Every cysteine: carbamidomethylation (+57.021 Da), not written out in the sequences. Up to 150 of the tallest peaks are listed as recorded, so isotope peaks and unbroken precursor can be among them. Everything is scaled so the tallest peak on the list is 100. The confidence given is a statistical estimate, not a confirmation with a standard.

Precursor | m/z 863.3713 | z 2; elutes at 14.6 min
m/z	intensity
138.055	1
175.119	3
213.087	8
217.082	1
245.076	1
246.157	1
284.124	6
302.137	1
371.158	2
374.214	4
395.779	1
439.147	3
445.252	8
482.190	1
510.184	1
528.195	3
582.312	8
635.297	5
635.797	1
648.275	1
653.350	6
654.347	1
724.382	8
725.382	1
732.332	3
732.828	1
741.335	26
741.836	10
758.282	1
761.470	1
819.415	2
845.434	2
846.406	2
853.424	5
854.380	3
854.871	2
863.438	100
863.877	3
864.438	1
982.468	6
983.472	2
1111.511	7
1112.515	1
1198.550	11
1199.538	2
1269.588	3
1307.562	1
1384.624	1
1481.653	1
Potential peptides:
* EDPDASEEEAAHAQAR [0.99]
Modifications: none; Chemical formula: C68H104N22O31; Calculated mass: 1724.7238 Da; Error: +2.5 ppm; Matched intensity: 55%; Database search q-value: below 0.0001; Protein: Aromatic amino acid hydroxylase, biopterin-dependent (MXAN_5127, Q1D242); Taxon: Myxococcus xanthus; Measured neutral mass: 1724.728 Da; Residues whose order the peaks leave open: E1-D2
Annotated peaks:
y1	175.119
internal DP	213.087
a2	217.082
b2	245.076
y2	246.157
internal PDA	284.124
internal PDAS	371.158
y3	374.214
b4-H2O	439.147
y4	445.252
b5-H2O	510.184
b5	528.195
y5	582.312
y12^2	635.297
y12^2 isotope	635.797
y6	653.350
y7	724.382
y7 isotope	725.382
y14-H2O^2	732.332
y14-H2O^2 isotope	732.828
y14^2	741.335
y14^2 isotope	741.836
y8	853.424
p-H2O^2	854.380
y9	982.468
y9 isotope	983.472
y10	1111.511
y10 isotope	1112.515
y11	1198.550
y12	1269.588
y13	1384.624
y14	1481.653

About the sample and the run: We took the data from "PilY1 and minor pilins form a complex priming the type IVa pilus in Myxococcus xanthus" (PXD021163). Sample species: Myxococcus xanthus DK 1622. The sample: strain: DK1622 derivative. Peptides were produced with trypsin as the protease. Tandem mass spectra were obtained on Q Exactive.